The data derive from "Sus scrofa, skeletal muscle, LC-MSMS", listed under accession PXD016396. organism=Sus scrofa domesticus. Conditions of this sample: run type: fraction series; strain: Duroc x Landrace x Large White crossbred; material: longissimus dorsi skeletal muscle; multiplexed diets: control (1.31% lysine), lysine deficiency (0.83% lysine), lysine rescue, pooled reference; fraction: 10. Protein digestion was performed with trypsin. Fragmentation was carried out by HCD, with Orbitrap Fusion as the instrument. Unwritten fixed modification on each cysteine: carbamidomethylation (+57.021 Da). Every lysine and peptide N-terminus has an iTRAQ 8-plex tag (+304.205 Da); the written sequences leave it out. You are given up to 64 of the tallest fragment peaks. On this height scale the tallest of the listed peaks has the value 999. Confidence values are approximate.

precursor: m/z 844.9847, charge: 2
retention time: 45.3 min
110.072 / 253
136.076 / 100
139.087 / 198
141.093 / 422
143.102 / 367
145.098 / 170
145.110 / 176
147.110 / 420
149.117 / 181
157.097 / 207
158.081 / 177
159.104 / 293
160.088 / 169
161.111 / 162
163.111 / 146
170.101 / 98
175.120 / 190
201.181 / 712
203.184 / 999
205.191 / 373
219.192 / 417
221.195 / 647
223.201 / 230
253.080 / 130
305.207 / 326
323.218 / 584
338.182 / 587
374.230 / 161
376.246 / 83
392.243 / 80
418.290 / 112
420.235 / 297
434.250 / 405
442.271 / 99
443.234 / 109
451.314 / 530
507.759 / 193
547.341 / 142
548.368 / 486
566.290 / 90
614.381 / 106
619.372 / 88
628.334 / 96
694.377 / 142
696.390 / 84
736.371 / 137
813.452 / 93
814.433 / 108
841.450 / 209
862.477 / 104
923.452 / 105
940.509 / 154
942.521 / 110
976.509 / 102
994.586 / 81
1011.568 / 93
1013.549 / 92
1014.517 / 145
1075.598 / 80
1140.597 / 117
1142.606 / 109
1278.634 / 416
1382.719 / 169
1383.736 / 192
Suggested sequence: EILSDNVYK
Chance of being right: 0.85
Other candidates: none found
PTMs: only the fixed ones
Elemental formula: C62[13C]14H125N17[15N]2O23
Calculated mass: 1687.9606 Da
Precursor mass error: -3.4 ppm
Bond coverage: 7 of 8
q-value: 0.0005
Peptide ends: one end was not made by the enzyme
Order taken from the database: L3-S4
Explained peaks:
  451.31 y1
  434.25 b1
  547.34 b2
  942.52 y5
  614.38 y2
  862.48 b5
  976.51 b6
  136.08 Y immonium
  1075.60 b7